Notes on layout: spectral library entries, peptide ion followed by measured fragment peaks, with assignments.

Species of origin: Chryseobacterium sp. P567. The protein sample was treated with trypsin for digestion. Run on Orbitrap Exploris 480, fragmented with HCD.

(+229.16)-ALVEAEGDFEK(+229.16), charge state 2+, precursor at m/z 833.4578
mz:110.071, intensity:8 | mz:136.076, intensity:27 | mz:173.150, intensity:10 | mz:176.159, intensity:7 | mz:202.078, intensity:33 |
mz:230.170, intensity:100, ion:intact tag | mz:233.128, intensity:9 | mz:273.212, intensity:23, ion:a1 | mz:301.207, intensity:63, ion:b1 | mz:330.182, intensity:9 |
mz:344.250, intensity:9 | mz:376.276, intensity:57, ion:y1 | mz:386.270, intensity:9 | mz:386.296, intensity:14, ion:a2 | mz:414.291, intensity:72, ion:b2 |
mz:441.213, intensity:10 | mz:453.730, intensity:8 | mz:454.231, intensity:8 | mz:485.365, intensity:10, ion:a3 | mz:496.276, intensity:7 |
mz:496.775, intensity:14 | mz:505.318, intensity:14, ion:y2 | mz:513.359, intensity:45, ion:b3 | mz:516.246, intensity:9 | mz:561.299, intensity:9 |
mz:561.798, intensity:9 | mz:574.793, intensity:17 | mz:575.294, intensity:37 | mz:598.351, intensity:14 | mz:623.320, intensity:26 |
mz:623.820, intensity:53 | mz:624.321, intensity:74 | mz:642.402, intensity:54, ion:b4 | mz:652.386, intensity:61, ion:y3 | mz:672.348, intensity:8 |
mz:672.847, intensity:10 | mz:713.439, intensity:23, ion:b5 | mz:740.382, intensity:11 | mz:767.412, intensity:9, ion:y4 | mz:824.438, intensity:48, ion:y5 |
mz:824.957, intensity:9 | mz:842.480, intensity:26, ion:b6 | mz:899.501, intensity:7, ion:b7 | mz:953.476, intensity:23, ion:y6 | mz:992.545, intensity:9 |
mz:1014.529, intensity:46, ion:b8 | mz:1020.537, intensity:8 | mz:1024.513, intensity:37, ion:y7 | mz:1120.584, intensity:16 | mz:1121.586, intensity:28 |
mz:1135.543, intensity:7, ion:y8-H2O | mz:1148.580, intensity:23 | mz:1149.580, intensity:43 | mz:1153.556, intensity:42, ion:y8 | mz:1161.601, intensity:11, ion:b9 |
mz:1252.626, intensity:30, ion:y9 | mz:1290.639, intensity:15, ion:b10 | mz:1308.652, intensity:7 | mz:1365.709, intensity:24, ion:y10 | mz:1436.750, intensity:16 |
mz:1490.771, intensity:7 | mz:1507.788, intensity:21 | mz:1508.786, intensity:47 | mz:1510.794, intensity:32
Assignment confidence: confident, 99%

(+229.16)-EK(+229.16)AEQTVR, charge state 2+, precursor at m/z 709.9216
mz:119.508, intensity:2 | mz:140.192, intensity:4 | mz:158.129, intensity:2 | mz:158.136, intensity:8 | mz:159.133, intensity:5 |
mz:175.119, intensity:32, ion:y1 | mz:176.160, intensity:4 | mz:194.568, intensity:2 | mz:202.078, intensity:73 | mz:230.170, intensity:17, ion:intact tag |
mz:274.188, intensity:4, ion:y2 | mz:331.217, intensity:5, ion:a1 | mz:347.402, intensity:2 | mz:359.212, intensity:5, ion:b1 | mz:375.236, intensity:2, ion:y3 |
mz:458.780, intensity:3, ion:b4^2 | mz:503.294, intensity:15, ion:y4 | mz:522.809, intensity:6, ion:b5^2 | mz:530.818, intensity:13, ion:y7^2 | mz:551.322, intensity:3 |
mz:559.335, intensity:3 | mz:564.327, intensity:5, ion:b6-H2O^2 | mz:573.333, intensity:20, ion:b6^2 | mz:608.869, intensity:3 | mz:613.859, intensity:2, ion:b7-H2O^2 |
mz:622.345, intensity:5 | mz:622.865, intensity:15, ion:b7^2 | mz:630.861, intensity:6 | mz:631.365, intensity:9 | mz:671.390, intensity:3 |
mz:678.333, intensity:3 | mz:679.906, intensity:20 | mz:687.909, intensity:21 | mz:692.404, intensity:4 | mz:692.899, intensity:4 |
mz:700.917, intensity:12, ion:precursor-H2O^2 | mz:701.409, intensity:67, ion:precursor-NH3^2 | mz:703.372, intensity:4, ion:y6 | mz:716.470, intensity:3, ion:b2 | mz:724.512, intensity:2 |
mz:728.953, intensity:2 | mz:759.428, intensity:2 | mz:787.510, intensity:3, ion:b3 | mz:888.563, intensity:2 | mz:903.504, intensity:2 |
mz:916.552, intensity:10, ion:b4 | mz:1044.605, intensity:6, ion:b5 | mz:1060.630, intensity:6, ion:y7 | mz:1145.656, intensity:11, ion:b6 | mz:1164.547, intensity:3 |
mz:1164.684, intensity:3 | mz:1189.669, intensity:10 | mz:1200.677, intensity:3 | mz:1201.670, intensity:4 | mz:1216.722, intensity:4 |
mz:1217.707, intensity:4 | mz:1226.679, intensity:3 | mz:1243.684, intensity:11 | mz:1244.700, intensity:25 | mz:1245.675, intensity:2 |
mz:1246.695, intensity:3 | mz:1260.710, intensity:41 | mz:1261.710, intensity:100 | mz:1290.709, intensity:3
Assignment confidence: confident, 99%

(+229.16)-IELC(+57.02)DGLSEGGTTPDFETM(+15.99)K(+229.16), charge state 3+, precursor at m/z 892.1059
mz:110.071, intensity:18 | mz:120.081, intensity:11, ion:immonium F | mz:136.076, intensity:12 | mz:175.120, intensity:9 | mz:185.092, intensity:18 |
mz:201.124, intensity:11 | mz:202.078, intensity:74 | mz:213.087, intensity:14 | mz:230.170, intensity:100, ion:intact tag | mz:235.120, intensity:21 |
mz:248.181, intensity:42 | mz:315.260, intensity:15, ion:a1 | mz:343.254, intensity:26, ion:b1 | mz:348.205, intensity:9 | mz:359.215, intensity:10 |
mz:376.276, intensity:76, ion:y1 | mz:414.292, intensity:19 | mz:472.299, intensity:9, ion:b2 | mz:489.359, intensity:12 | mz:527.376, intensity:14 |
mz:539.339, intensity:23 | mz:546.267, intensity:12 | mz:556.780, intensity:13, ion:y7^2 | mz:560.362, intensity:14, ion:y3-CH4SO | mz:564.279, intensity:14 |
mz:585.382, intensity:14, ion:b3 | mz:617.383, intensity:14 | mz:624.359, intensity:14, ion:y3 | mz:646.336, intensity:41 | mz:652.423, intensity:13 |
mz:653.426, intensity:19 | mz:685.373, intensity:9 | mz:690.410, intensity:13 | mz:702.394, intensity:9 | mz:717.410, intensity:23 |
mz:727.402, intensity:10, ion:b4-H2O | mz:745.404, intensity:92, ion:b4 | mz:753.408, intensity:9, ion:y4 | mz:792.509, intensity:9 | mz:836.478, intensity:9 |
mz:842.526, intensity:8 | mz:843.526, intensity:9 | mz:846.503, intensity:13 | mz:848.497, intensity:9 | mz:849.449, intensity:11 |
mz:860.437, intensity:20, ion:b5 | mz:864.474, intensity:51 | mz:877.509, intensity:18 | mz:883.514, intensity:39 | mz:886.174, intensity:11 |
mz:917.459, intensity:36, ion:b6 | mz:1002.545, intensity:11, ion:a7 | mz:1030.543, intensity:25, ion:b7 | mz:1048.552, intensity:36, ion:y7-CH4SO | mz:1055.602, intensity:9 |
mz:1074.581, intensity:18 | mz:1112.550, intensity:26, ion:y7 | mz:1117.573, intensity:11, ion:b8 | mz:1131.128, intensity:10 | mz:1166.647, intensity:20 |
mz:1214.188, intensity:10 | mz:1246.633, intensity:9, ion:b9 | mz:1259.204, intensity:21 | mz:1369.730, intensity:18
Assignment confidence: confident, 99%